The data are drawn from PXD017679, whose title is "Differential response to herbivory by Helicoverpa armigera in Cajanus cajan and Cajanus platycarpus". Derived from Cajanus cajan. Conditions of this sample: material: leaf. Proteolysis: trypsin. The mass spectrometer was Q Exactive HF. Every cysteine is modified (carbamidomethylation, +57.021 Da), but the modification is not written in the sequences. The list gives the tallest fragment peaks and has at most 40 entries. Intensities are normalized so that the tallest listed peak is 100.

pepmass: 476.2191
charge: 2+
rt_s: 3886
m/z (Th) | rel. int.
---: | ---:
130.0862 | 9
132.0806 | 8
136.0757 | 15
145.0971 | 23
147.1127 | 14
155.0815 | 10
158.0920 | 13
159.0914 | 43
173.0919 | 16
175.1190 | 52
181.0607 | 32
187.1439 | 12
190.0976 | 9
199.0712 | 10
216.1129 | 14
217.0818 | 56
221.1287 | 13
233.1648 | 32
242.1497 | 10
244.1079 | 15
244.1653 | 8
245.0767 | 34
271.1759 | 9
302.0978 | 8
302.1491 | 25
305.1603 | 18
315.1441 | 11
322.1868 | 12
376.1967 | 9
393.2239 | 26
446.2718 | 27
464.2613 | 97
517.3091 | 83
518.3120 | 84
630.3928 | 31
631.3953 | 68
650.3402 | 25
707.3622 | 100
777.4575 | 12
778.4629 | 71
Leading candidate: DEGWAAFR (prob. 99%)
PTMs: none
Error: -1.0 ppm
Intensity explained: 46%
Bonds covered: 6 of 7
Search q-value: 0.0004
From protein: Transcription factor Pur-alpha 1 (KK1_020757, A0A151UB56)
Residues: 133-140
Protein's organism: Cajanus cajan
Order not shown by the fragments: D1-E2
Fragment assignments: 175.1190 (y1), 322.1868 (y2), 393.2239 (y3), 464.2613 (y4), 650.3402 (y5), 707.3622 (y6), 245.0767 (b2), 302.0978 (b3), 158.0920 (y1-NH3), 305.1603 (y2-NH3), 376.1967 (y3-NH3), 217.0818 (a2), 216.1129 (GW-CO internal), 244.1079 (GW internal), 315.1441 (GWA internal), 159.0914 (immonium W)